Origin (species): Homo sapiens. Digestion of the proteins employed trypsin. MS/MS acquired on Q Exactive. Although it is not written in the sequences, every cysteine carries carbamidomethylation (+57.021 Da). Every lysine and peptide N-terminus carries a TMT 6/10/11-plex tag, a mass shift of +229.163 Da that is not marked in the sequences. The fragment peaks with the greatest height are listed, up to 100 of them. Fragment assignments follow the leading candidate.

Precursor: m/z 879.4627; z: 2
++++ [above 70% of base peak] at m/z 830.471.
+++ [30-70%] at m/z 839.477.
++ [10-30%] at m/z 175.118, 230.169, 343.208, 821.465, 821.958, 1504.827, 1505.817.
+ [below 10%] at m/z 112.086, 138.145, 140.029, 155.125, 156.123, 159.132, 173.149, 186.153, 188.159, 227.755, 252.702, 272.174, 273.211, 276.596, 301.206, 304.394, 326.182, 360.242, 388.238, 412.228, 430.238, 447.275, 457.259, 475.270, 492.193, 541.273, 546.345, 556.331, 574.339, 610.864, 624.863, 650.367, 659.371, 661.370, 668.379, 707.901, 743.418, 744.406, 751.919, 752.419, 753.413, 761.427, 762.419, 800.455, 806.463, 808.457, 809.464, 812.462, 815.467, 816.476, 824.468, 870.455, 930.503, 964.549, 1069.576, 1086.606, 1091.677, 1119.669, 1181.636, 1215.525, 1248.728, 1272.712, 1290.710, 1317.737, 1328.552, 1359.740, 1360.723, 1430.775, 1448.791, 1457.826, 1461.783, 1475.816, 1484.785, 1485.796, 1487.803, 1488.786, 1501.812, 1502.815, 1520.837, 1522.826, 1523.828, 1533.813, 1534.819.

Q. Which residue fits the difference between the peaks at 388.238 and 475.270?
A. The difference is 87.032, which corresponds to serine (S), residue mass 87.032.

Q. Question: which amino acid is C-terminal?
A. R, arginine.

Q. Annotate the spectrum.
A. y1 +R = 175.12, y3 +PA = 343.21, b1 +A = 301.21, b2 +S = 388.24, b3 +S = 475.27, b4 +V = 574.34, b5 +S = 661.37, b6 +T = 762.42, b7 +K = 1119.67, b8 +E = 1248.73, b8^2+ = 624.86, y3-NH3 = 326.18, y4-H3PO4 = 412.23, y4-H2O = 492.19, y5-H3PO4 = 541.27, y8-H3PO4 = 1086.61, y10-H3PO4 = 1272.71, y11-H3PO4 = 1359.74, b3-H2O = 457.26, b4-H2O = 556.33, b6-H2O = 744.41, b9-H3PO4 = 1317.74, b9-H3PO4^2+ = 659.37, b10-H3PO4^2+ = 707.90, b11-H3PO4^2+ = 743.42, a1 = 273.21, a2 = 360.24, a3 = 447.28, a4 = 546.35, a7 = 1091.68, prec-H3PO4^2+ = 830.47, prec-H2O^2+ = 870.46, immonium R-NH3 = 112.09, whole tag = 230.17

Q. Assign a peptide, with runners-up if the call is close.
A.
- ASSVSTKES[Phospho]PAR (prob. 99%)

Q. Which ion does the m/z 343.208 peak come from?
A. For m/z 343.208, the assignment is y3: the last 3 residues (PAR), charge 1+.